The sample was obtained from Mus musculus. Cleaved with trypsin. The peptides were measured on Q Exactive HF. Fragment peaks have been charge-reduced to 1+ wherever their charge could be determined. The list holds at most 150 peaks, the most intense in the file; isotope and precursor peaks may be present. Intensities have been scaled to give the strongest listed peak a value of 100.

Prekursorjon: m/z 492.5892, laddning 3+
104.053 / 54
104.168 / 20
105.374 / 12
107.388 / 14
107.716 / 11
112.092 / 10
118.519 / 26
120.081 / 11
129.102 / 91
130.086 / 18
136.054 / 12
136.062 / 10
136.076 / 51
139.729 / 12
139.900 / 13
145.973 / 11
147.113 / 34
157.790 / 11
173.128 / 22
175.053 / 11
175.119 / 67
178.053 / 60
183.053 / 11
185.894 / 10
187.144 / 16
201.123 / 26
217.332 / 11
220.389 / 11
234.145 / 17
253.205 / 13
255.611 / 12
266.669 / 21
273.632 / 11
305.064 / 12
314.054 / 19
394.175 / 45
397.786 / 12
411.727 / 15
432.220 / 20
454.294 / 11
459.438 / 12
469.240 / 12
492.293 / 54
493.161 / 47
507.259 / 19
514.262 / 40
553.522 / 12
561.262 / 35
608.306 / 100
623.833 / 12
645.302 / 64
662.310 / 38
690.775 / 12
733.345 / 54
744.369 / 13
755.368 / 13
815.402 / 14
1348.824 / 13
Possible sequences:
1. APDKQGGTLTLC[+57.0215]SK (99%)
Mods: carbamidomethylation on C12
Molecular formula: C61H106N18O22S
Theoretical neutral mass: 1474.7450 Da
Precursor error: +0.5 ppm
Intensity explained: 24%
Cleavages seen: 7 of 13
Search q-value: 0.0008
Protein: human endogenous retrovirus K endopeptidase (gag, Q61213)
Location: 475-488
Species: Mus musculus
Order taken from the database: A1-G7
Assignments: [(129.102, "y1-18"), (130.086, "y1-17"), (147.113, "y1"), (234.145, "y2"), (394.175, "y3"), (411.727, "y7^2"), (507.259, "y4"), (608.306, "y5"), (755.368, "b8")]